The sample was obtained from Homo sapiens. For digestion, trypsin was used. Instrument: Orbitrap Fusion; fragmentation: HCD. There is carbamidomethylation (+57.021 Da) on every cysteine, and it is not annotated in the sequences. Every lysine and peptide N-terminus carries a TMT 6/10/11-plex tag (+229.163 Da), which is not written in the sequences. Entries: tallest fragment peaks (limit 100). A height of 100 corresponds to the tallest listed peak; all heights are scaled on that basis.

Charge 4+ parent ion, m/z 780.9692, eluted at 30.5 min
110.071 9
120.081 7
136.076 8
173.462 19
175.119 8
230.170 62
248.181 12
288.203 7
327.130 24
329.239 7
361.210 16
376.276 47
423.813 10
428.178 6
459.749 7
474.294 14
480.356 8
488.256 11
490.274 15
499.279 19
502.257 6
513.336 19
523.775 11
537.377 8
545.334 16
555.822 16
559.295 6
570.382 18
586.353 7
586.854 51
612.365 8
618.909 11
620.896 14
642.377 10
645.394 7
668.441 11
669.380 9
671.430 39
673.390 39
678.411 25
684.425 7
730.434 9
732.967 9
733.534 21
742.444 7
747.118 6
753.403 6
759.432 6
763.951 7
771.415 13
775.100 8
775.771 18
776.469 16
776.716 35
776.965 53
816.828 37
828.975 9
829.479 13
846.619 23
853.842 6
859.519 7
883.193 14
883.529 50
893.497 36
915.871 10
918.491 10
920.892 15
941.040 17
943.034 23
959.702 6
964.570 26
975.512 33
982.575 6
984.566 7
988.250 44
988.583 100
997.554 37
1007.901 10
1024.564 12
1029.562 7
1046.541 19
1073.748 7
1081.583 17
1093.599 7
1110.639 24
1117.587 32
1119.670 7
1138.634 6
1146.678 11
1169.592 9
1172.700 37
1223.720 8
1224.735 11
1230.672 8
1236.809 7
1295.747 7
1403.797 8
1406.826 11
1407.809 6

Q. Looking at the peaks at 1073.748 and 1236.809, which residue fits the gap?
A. The separation is 163.061, consistent with tyrosine (Y) at residue mass 163.063.

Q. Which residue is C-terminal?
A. K = lysine.

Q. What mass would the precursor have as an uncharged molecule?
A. Neutral mass = 4 × (m/z − 1.00728) = 3119.848 Da.

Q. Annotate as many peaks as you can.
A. 376.276 [y1], 733.534 [y2], 846.619 [y3], 423.813 [y3(2+)], 959.702 [y4], 480.356 [y4(2+)], 1073.748 [y5], 537.377 [y5(2+)], 1236.809 [y6], 618.909 [y6(2+)], 668.441 [y7(2+)], 732.967 [y8(2+)], 941.040 [y12(2+)], 1119.670 [y13(2+)], 1224.735 [y15(2+)], 816.828 [y15(3+)], 859.519 [y16(3+)], 883.193 [y17(3+)], 920.892 [y18(3+)], 361.210 [b1], 474.294 [b2], 545.334 [b3], 673.390 [b4], 883.529 [b6], 620.896 [b7(2+)], 678.411 [b8(2+)], 828.975 [b11(2+)], 893.497 [b12(2+)], 943.034 [b13(2+)], 1024.564 [b14(2+)], 1081.583 [b15(2+)], 915.871 [b18(3+)], 645.394 [a4], 776.469 [p-H2O(4+)], 776.716 [p-NH3(4+)], 136.076 [immonium Y], 230.170 [tag ion], 776.965 [p-NH3(4+) iso1], 829.479 [b11(2+) iso1]

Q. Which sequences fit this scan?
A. MLAQPLKDSDVEVYNIIKK - 99%

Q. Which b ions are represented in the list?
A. b1, b2, b3, b4, b6, b7, b8, b11, b12, b13, b14, b15 and b18.

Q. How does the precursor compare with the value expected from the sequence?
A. The calculated m/z equals 780.9683; accordingly, the error equals +1.2 ppm.

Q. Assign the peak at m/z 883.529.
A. That peak, m/z 883.529, is b6: the first 6 residues (MLAQPL), charge 1+.